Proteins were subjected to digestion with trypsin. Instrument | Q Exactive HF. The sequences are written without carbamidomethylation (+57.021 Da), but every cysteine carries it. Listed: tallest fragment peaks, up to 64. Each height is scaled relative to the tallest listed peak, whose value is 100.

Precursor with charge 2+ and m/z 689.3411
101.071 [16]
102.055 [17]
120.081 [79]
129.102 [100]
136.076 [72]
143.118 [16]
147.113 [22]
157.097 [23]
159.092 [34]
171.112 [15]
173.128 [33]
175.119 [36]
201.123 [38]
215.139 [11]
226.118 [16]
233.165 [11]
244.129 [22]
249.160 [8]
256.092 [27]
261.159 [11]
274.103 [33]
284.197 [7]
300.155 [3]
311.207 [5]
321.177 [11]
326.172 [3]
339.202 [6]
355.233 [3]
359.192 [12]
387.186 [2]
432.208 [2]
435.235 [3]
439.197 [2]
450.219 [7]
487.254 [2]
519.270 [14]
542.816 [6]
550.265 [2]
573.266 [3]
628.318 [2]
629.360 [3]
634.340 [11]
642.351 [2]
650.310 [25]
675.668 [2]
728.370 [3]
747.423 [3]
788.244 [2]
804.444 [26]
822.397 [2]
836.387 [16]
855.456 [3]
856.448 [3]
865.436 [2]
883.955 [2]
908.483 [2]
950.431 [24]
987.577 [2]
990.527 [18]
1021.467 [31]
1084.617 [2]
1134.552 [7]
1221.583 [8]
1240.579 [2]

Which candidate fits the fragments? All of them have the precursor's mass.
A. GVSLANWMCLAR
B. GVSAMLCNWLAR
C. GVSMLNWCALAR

Selected: A, GVSLANWMCLAR.

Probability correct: 99%
Peak labels:
| m/z | ion |
|---|---|
| 129.102 | a2+ |
| 175.119 | y1+ |
| 159.092 | imm. W |
| 1021.467 | y8+ |
| 650.310 | y5+ |
| 950.431 | y7+ |
| 157.097 | b2+ |
| 244.129 | b3+ |
| 226.118 | b3-H2O+ |
| 836.387 | y6+ |
| 519.270 | y4+ |
| 1221.583 | y10+ |
| 1134.552 | y9+ |
| 339.202 | b4-H2O+ |
| 728.370 | b7+ |